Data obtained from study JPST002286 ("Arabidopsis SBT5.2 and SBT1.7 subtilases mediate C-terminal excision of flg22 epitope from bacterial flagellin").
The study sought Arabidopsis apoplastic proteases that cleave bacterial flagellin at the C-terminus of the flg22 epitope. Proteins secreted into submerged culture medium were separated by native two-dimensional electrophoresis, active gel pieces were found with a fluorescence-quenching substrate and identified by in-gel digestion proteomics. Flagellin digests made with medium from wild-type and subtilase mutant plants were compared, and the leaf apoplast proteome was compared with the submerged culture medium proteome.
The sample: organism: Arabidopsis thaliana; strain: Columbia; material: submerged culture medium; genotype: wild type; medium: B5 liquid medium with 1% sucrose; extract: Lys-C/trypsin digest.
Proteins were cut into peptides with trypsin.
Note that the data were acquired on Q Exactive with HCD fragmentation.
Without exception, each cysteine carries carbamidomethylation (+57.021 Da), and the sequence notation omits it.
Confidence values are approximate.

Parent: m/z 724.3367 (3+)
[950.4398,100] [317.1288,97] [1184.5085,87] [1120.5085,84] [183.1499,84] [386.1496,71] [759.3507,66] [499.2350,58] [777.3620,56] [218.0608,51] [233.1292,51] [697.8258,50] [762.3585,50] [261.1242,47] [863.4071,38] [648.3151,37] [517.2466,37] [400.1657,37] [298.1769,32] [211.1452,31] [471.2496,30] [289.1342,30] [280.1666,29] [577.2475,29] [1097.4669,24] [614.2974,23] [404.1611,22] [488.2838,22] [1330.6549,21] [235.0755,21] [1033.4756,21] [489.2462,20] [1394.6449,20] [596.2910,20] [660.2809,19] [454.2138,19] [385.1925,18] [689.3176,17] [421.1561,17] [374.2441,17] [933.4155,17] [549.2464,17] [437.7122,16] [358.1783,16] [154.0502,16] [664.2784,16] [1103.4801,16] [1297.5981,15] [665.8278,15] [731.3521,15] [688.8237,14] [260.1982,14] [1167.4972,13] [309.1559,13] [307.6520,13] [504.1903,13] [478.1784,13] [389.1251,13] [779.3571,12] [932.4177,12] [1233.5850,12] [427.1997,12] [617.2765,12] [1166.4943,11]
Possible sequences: {"CGVSIPYPISM[+15.9949]STNCNNIK": "secure"}
Modifications: oxidation on M11; Molecular formula: C90H147N25O31S3; Calculated monoisotopic mass: 2169.9857 Da; Explained intensity: 82%; Bond coverage: 16 of 18; Source protein: Non-specific lipid-transfer protein 3 (LTP3, Q9LLR7)
Annotation: 183.1499 (int. IP-CO), 211.1452 (int. IP), 218.0608 (b2), 233.1292 (int. PY-CO), 235.0755 (int. SM[+15.9949]), 260.1982 (y2), 261.1242 (int. PY), 280.1666 (int. SIP-H2O), 289.1342 (a3), 298.1769 (int. SIP), 317.1288 (b3), 358.1783 (int. PYP), 374.2441 (y3), 386.1496 (b4-H2O), 389.1251 (int. NCN), 404.1611 (b4), 488.2838 (y4), 499.2350 (b5-H2O), 517.2466 (b5), 549.2464 (y9++), 596.2910 (b6-H2O), 614.2974 (b6), 648.3151 (y5), 665.8278 (y12-CH4SO++), 688.8237 (y12-H2O++), 689.3176 (y12-NH3++), 697.8258 (y12++), 759.3507 (b7-H2O), 762.3585 (y6), 777.3620 (b7), 779.3571 (y13++), 863.4071 (y7), 933.4155 (y8-NH3), 950.4398 (y8), 1033.4756 (y9-CH4SO), 1097.4669 (y9), 1120.5085 (y10-CH4SO), 1166.4943 (y10-H2O), 1167.4972 (y10-H2O M+1), 1184.5085 (y10), 1233.5850 (y11-CH4SO), 1297.5981 (y11), 1330.6549 (y12-CH4SO), 1394.6449 (y12)